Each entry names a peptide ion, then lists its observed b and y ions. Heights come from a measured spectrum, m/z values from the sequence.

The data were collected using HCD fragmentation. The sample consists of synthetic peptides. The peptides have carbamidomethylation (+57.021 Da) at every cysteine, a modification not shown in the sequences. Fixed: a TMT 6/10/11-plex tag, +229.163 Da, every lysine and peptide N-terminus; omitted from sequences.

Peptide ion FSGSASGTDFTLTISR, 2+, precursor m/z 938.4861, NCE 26
- '175.119','26' (y1)
- '262.151','10' (y2)
- '375.235','5' (y3)
- '377.239','45' (b1)
- '464.271','26' (b2)
- '476.283','12' (y4)
- '521.292','13' (b3)
- '608.324','18' (b4)
- '679.361','24' (b5)
- '690.414','6' (y6)
- '766.393','17' (b6)
- '823.415','5' (b7)
- '837.483','100' (y7)
- '924.462','13' (b8)
- '952.510','5' (y8)
- '1039.489','91' (b9)
- '1110.579','15' (y10)
- '1186.558','8' (b10)
- '1197.611','18' (y11)
- '1268.648','8' (y12)
- '1287.605','8' (b11)
- '1355.680','7' (y13)
- '1412.702','19' (y14)
- '1499.734','31' (y15)
- '1501.737','15' (b13)
- '1701.853','8' (b15)

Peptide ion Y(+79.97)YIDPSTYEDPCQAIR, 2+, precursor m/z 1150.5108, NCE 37
- '175.119','11' (y1)
- '288.203','2' (y2)
- '359.240','2' (y3)
- '473.200','20' (b1)
- '487.299','2' (y4)
- '636.263','16' (b2)
- '744.382','100' (y6)
- '749.347','9' (b3)
- '859.409','3' (y7)
- '864.374','52' (b4)
- '1436.647','21' (y12)
- '1551.674','2' (y13)
- '1556.640','4' (b10)

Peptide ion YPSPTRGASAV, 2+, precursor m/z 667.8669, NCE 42
- '118.086','7' (y1)
- '189.123','9' (y2)
- '276.155','2' (y3)
- '379.711','1' (y8++)
- '393.234','100' (b1)
- '490.286','4' (b2)
- '494.774','2' (b7++)
- '530.293','1' (b8++)
- '560.315','9' (y6)
- '573.809','5' (b9++)
- '577.318','41' (b3)
- '609.327','4' (b10++)
- '661.363','1' (y7)
- '758.416','16' (y8)
- '775.419','8' (b5)
- '845.448','9' (y9)
- '942.500','88' (y10)

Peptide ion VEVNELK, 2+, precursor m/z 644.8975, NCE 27
- '329.239','100' (b1)
- '376.276','74' (y1)
- '458.281','85' (b2)
- '489.360','66' (y2)
- '557.350','42' (b3)
- '618.402','22' (y3)
- '671.393','22' (b4)
- '732.445','49' (y4)
- '800.435','40' (b5)
- '831.514','39' (y5)
- '913.519','24' (b6)
- '960.556','50' (y6)

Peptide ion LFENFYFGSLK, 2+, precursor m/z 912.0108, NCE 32
- '343.254','100' (b1)
- '376.276','87' (y1)
- '489.360','28' (y2)
- '490.323','46' (b2)
- '576.392','26' (y3)
- '619.365','62' (b3)
- '633.413','73' (y4)
- '733.408','51' (b4)
- '780.482','68' (y5)
- '880.477','58' (b5)
- '943.545','53' (y6)
- '1043.540','42' (b6)
- '1090.613','23' (y7)
- '1190.608','23' (b7)
- '1204.656','31' (y8)
- '1247.630','10' (b8)
- '1333.699','22' (y9)
- '1334.662','22' (b9)
- '1447.746','10' (b10)
- '1480.767','35' (y10)

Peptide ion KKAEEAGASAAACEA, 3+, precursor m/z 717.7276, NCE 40
- '219.098','5' (y2)
- '379.128','16' (y3)
- '472.847','7' (b2++)
- '508.365','6' (b3++)
- '572.886','17' (b4++)
- '637.408','25' (b5++)
- '672.926','18' (b6++)
- '701.437','42' (b7++)
- '736.956','65' (b8++)
- '780.472','100' (b9++)
- '815.990','84' (b10++)
- '851.509','55' (b11++)
- '887.027','17' (b12++)

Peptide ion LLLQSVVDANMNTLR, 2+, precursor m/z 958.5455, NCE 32
- '175.119','26' (y1)
- '288.203','5' (y2)
- '343.254','87' (b1)
- '389.251','5' (y3)
- '456.338','90' (b2)
- '503.294','5' (y4)
- '569.422','65' (b3)
- '634.334','5' (y5)
- '697.481','51' (b4)
- '748.377','6' (y6)
- '784.513','31' (b5)
- '819.414','100' (y7)
- '883.581','27' (b6)
- '934.441','25' (y8)
- '982.650','23' (b7)
- '1033.510','35' (y9)
- '1097.677','56' (b8)
- '1132.578','19' (y10)
- '1168.714','8' (b9)
- '1219.610','45' (y11)
- '1282.757','9' (b10)
- '1347.669','41' (y12)
- '1413.797','3' (b11)
- '1460.753','41' (y13)
- '1527.840','3' (b12)
- '1573.837','34' (y14)
- '1628.888','2' (b13)

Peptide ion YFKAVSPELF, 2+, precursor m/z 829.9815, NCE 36
- '166.086','5' (y1)
- '279.170','4' (y2)
- '393.234','11' (b1)
- '505.266','7' (y4)
- '534.336','42' (b5++)
- '540.302','6' (b2)
- '560.334','8' (y8++)
- '577.852','56' (b6++)
- '592.298','2' (y5)
- '626.379','4' (b7++)
- '690.900','100' (b8++)
- '747.442','25' (b9++)
- '897.560','13' (b3)
- '968.597','23' (b4)
- '1067.665','17' (b5)
- '1119.661','3' (y8)
- '1154.697','16' (b6)
- '1251.750','4' (b7)
- '1266.729','5' (y9)
- '1380.793','3' (b8)